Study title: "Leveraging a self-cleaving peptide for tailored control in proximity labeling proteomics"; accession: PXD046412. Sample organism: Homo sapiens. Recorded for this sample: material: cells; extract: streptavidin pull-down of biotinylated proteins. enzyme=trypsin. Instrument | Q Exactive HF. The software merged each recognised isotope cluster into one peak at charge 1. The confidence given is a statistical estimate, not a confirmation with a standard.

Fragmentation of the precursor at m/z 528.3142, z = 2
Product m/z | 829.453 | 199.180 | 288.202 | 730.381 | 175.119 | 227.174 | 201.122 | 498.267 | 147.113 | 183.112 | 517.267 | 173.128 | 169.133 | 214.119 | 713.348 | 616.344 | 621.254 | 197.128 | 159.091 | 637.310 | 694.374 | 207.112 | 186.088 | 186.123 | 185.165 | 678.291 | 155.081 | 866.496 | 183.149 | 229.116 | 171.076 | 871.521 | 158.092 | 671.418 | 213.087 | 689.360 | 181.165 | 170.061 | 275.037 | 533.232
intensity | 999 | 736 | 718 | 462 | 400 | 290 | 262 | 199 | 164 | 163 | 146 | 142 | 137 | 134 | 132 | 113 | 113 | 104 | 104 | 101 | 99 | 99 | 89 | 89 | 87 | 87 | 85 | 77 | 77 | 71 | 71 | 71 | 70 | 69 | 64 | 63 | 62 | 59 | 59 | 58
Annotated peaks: 175.12: y1, 288.20: y2, 517.27: y4, 616.34: y5, 730.38: y6, 829.45: y7, 227.17: b2, 158.09: y1-NH3, 713.35: y6-NH3, 199.18: a2, 186.12: VN-CO internal, 201.12: DL-CO internal, 214.12: VN internal, 229.12: DL internal
Match: LIVNVNDLR, very high, 99%
Mods: none
Formula: C46H82N14O14
Mass error: +0.3 ppm
Matched intensity: 65%
Protein: DNA replication licensing factor MCM3 (MCM3, P25205)
Organism: Homo sapiens
Precursor neutral mass: 1054.614 Da
Order not shown by the fragments: N6-D7